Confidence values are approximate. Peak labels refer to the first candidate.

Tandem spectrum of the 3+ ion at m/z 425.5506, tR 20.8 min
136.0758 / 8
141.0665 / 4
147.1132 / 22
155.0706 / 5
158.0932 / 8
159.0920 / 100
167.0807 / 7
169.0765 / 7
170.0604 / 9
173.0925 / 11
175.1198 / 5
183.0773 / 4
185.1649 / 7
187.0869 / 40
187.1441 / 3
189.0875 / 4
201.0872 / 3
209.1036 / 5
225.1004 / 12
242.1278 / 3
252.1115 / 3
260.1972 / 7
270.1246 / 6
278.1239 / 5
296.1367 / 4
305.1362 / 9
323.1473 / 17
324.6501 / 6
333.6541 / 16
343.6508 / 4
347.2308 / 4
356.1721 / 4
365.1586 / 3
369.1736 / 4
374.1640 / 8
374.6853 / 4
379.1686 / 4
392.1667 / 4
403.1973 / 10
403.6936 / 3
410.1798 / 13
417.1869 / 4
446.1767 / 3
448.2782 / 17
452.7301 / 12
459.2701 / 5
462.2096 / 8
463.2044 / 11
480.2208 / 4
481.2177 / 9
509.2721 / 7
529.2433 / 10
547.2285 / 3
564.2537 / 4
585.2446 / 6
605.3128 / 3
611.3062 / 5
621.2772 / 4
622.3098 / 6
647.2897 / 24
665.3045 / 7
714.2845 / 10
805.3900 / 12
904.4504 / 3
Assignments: y1 +K (147.11); y2 +I (260.20); y3 +S (347.23); y4 +T (448.28); b3 +AFH (356.17); b5 +ND (585.24); b6 +E (714.28)
Likeliest peptide: AFHNDEITSIK
Match probability: 0.90
Modified residues: none
Formula: C56H87N15O19
Monoisotopic mass: 1273.6303 Da
Error: -0.2 ppm
Bond coverage: 7 of 10
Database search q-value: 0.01

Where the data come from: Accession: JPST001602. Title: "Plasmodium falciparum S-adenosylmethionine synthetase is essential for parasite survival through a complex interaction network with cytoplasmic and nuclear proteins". Conditions of this sample: organism: Plasmodium falciparum; strain: NF54; extract: streptavidin pull-down of biotinylated proteins; method: nanoLC-MS/MS Orbitrap Exploris 480 DDA positive mode. Peptides were generated by digestion with trypsin. The fragments were produced by HCD.